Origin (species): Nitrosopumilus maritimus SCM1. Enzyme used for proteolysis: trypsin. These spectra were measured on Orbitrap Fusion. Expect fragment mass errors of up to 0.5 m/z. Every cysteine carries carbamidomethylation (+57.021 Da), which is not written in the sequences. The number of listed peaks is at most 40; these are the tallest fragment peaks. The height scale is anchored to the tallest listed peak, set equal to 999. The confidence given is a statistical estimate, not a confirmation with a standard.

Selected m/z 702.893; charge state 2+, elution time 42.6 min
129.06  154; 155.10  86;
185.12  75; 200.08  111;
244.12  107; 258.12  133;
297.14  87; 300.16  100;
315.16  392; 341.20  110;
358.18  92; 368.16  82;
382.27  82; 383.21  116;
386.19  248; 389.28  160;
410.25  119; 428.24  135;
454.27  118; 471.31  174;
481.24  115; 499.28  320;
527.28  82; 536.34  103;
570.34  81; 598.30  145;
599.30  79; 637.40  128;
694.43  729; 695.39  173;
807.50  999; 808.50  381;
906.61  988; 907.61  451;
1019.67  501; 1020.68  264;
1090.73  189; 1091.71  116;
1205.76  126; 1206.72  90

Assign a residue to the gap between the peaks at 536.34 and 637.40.
The residue matching the gap of 101.06 is threonine (T), residue mass 101.05.

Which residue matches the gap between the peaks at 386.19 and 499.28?
Gap 113.09: leucine or isoleucine (L/I), residue mass 113.08.

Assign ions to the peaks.
389.28 → y3
536.34 → y4
637.40 → y5
807.50 → y7
906.61 → y8
454.27 → y8(2+)
1019.67 → y9
1090.73 → y10
1205.76 → y11
129.06 → b2
200.08 → b3
315.16 → b4
386.19 → b5
499.28 → b6
598.30 → b7
258.12 → y2-18
297.14 → b4-18
368.16 → b5-18
481.24 → b6-18
358.18 → a5
471.31 → a6
570.34 → a7
808.50 → y7 13C
907.61 → y8 13C
1020.68 → y9 13C
1091.71 → y10 13C
1206.72 → y11 13C

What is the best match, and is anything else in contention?
#1 AGADALVIGTFLEK [99%]

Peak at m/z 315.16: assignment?
Peak m/z 315.16 -> b4: the first 4 residues (AGAD), charge 1+.

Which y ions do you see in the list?
y3, y4, y5, y7, y8, y9, y10 and y11.

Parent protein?
Geranylgeranylglyceryl phosphate synthase (Nmar_1795, A9A3Z1), residues 219 to 232.

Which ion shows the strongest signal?
The identity of the m/z 807.50 peak is y7: the last 7 residues (IGTFLEK), charge 1+.